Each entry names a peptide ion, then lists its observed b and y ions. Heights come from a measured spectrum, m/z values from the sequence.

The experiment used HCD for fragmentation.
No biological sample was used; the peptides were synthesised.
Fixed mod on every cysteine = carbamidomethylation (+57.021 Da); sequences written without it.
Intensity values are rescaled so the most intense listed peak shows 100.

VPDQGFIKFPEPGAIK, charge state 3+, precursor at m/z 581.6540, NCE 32
147.113 14 y1
197.128 7 b2
243.158 1 y5(2+)
260.197 9 y2
312.155 3 b3
331.234 2 y3
356.205 36 y7(2+)
388.255 3 y4
429.740 16 y8(2+)
440.214 3 b4
485.308 87 y5
493.787 6 y9(2+)
497.235 2 b5
516.779 5 b9(2+)
550.329 2 y10(2+)
565.306 8 b10(2+)
614.351 8 y6
623.863 2 y11(2+)
629.827 2 b11(2+)
644.304 9 b6
652.374 10 y12(2+)
711.404 100 y7
716.403 19 y13(2+)
742.383 2 b14(2+)
757.388 12 b7
773.917 33 y14(2+)
822.443 55 y15(2+)
858.472 32 y8
885.483 5 b8
986.567 13 y9
1032.551 2 b9
1099.651 5 y10
1246.719 1 y11
1303.741 2 y12

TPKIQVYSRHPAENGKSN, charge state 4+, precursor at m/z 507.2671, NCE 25
408.696 62 y8(2+)
460.258 31 b12(3+)
503.272 100 b13(3+)
519.252 8 y5
598.792 15 y11(2+)
605.838 46 b10(2+)
609.987 15 y16(3+)
642.338 23 y17(3+)
648.295 15 y6
680.324 23 y12(2+)

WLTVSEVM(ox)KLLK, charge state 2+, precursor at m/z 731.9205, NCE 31
147.113 51 y1
260.197 41 y2
300.171 65 b2
373.281 22 y3
401.218 34 b3
482.281 29 y8(2+)
501.376 9 y4
531.815 12 y9(2+)
582.339 52 y10(2+)
638.881 21 y11(2+)
648.411 9 y5
747.480 17 y6
876.522 18 y7
963.554 85 y8
1062.623 31 y9
1163.670 100 y10
1203.644 15 b10
1276.755 11 y11

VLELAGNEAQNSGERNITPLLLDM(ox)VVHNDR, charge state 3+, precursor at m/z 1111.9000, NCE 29
175.119 45 y1
213.160 89 b2
290.146 15 y2
342.202 100 b3
404.189 21 y3
455.286 25 b4
526.324 40 b5
541.248 36 y4
557.769 15 y9(2+)
640.316 19 y5
697.388 9 b7
719.380 43 y12(2+)
739.385 13 y6
769.903 11 y13(2+)
826.430 17 b8
886.420 32 y7
898.450 19 b17(2+)
948.974 15 b18(2+)
1001.447 34 y8
1054.549 19 y18(2+)
1114.531 34 y9
1155.087 13 y20(2+)
1219.116 8 y21(2+)
1224.640 91 b23(2+)
1227.615 17 y10
1254.635 23 y22(2+)
1319.156 13 y23(2+)
1347.692 38 b25(2+)
1376.178 11 y24(2+)
1404.688 60 y25(2+)
1437.752 51 y12
1440.207 32 y26(2+)
1465.756 13 b27(2+)
1496.749 15 y27(2+)
1538.800 11 y13
1561.270 9 y28(2+)

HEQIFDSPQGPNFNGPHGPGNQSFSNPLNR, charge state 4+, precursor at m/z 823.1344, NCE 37
175.119 38 y1
198.087 3 b3(2+)
250.153 10 y4(2+)
267.109 62 b2
289.162 19 y2
328.164 5 b5(2+)
395.167 58 b3
402.246 10 y3
429.193 5 b7(2+)
499.299 100 y4
508.251 97 b4
570.259 11 b10(2+)
613.342 34 y5
655.320 36 b5
665.829 4 y12(2+)
686.314 3 b19(3+)
694.339 10 y13(2+)
700.374 83 y6
705.321 4 b20(3+)
749.341 4 b13(2+)
762.869 16 y14(2+)
770.347 67 b6
811.395 17 y15(2+)
839.906 18 y16(2+)
847.442 51 y7
857.379 76 b7
896.927 13 y17(2+)
934.474 49 y8
954.432 4 b8
963.431 4 b27(3+)
970.462 15 y18(2+)
1008.476 4 y28(3+)
1027.483 12 y19(2+)
1062.533 15 y9
1076.009 17 y20(2+)
1082.490 11 b9
1104.520 26 y21(2+)
1139.512 13 b10
1176.576 7 y10
1233.597 7 y11
1330.650 41 y12
1387.671 57 y13
1621.783 7 y15
1678.804 4 y16

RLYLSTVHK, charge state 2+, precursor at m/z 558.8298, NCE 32
147.113 23 y1
284.172 46 y2
383.240 3 y3
433.256 1 b3
484.288 1 y4
485.777 26 b8(2+)
546.340 3 b4
571.320 3 y5
633.372 3 b5
734.420 27 b6
833.488 100 b7
847.467 2 y7
960.551 2 y8
970.547 20 b8

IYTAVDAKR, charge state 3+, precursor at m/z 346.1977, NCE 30
175.119 43 y1
187.629 27 y3(2+)
245.143 9 y4(2+)
277.155 7 b2
294.677 22 y5(2+)
303.214 13 y2
330.195 24 y6(2+)
374.251 66 y3
380.719 17 y7(2+)
489.278 100 y4
588.346 86 y5
659.383 88 y6
760.431 36 y7

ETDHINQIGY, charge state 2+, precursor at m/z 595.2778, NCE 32
182.081 79 y1
231.098 1 b2
239.103 71 y2
352.187 4 y3
355.659 2 b6(2+)
419.688 7 b7(2+)
476.230 1 b8(2+)
483.183 26 b4
596.267 28 b5
710.310 37 b6
838.369 100 b7
951.453 18 b8
1008.474 11 b9

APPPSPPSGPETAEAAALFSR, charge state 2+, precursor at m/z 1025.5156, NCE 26
169.097 14 b2
266.150 6 b3
363.203 1 b4
409.219 1 y3
450.235 11 b5
522.303 1 y4
547.287 1 b6
735.415 2 y7
800.902 25 y16(2+)
844.418 1 y17(2+)
892.944 2 y18(2+)
941.471 100 y19(2+)
989.997 27 y20(2+)
1262.638 2 y12
1319.659 2 y13
1503.744 2 y15
1600.797 11 y16
1687.829 2 y17
1784.881 5 y18
1881.934 8 y19

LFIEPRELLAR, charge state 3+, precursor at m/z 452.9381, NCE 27
175.119 2 y1
261.160 9 b2
427.764 37 y7(2+)
492.285 9 y8(2+)
548.827 100 y9(2+)
622.362 46 y10(2+)

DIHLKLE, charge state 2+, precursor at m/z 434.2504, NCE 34
148.060 33 y1
229.118 3 b2
261.145 12 y2
320.195 100 y5(2+)
360.724 3 b6(2+)
366.177 33 b3
376.737 10 y6(2+)
389.239 18 y3
479.261 10 b4
502.324 15 y4
607.356 4 b5
639.382 14 y5
720.440 2 b6

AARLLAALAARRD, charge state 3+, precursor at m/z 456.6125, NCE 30
143.081 24 b2
290.146 8 y2
294.664 4 y5(2+)
298.698 8 b6(2+)
299.183 16 b3
334.216 12 b7(2+)
390.758 12 b8(2+)
412.267 60 b4
422.243 24 y8(2+)
478.785 44 y9(2+)
517.284 12 y4
525.351 16 b5
535.327 100 y10(2+)
539.846 12 b11(2+)
588.321 8 y5
596.388 36 b6
667.425 92 b7
780.509 16 b8

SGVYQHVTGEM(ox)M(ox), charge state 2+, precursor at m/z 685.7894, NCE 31
145.061 6 b2
166.053 100 y1
244.129 39 b3
313.089 91 y2
407.193 6 b4
499.153 21 y4
529.749 8 b10(2+)
535.251 5 b5
564.228 5 y9(2+)
600.200 20 y5
603.266 8 b11(2+)
613.763 5 y10(2+)
672.310 30 b6
699.269 7 y6
771.378 45 b7
836.328 14 y7
872.426 36 b8
929.448 15 b9
964.386 7 y8
1058.490 56 b10
1127.450 18 y9
1205.526 24 b11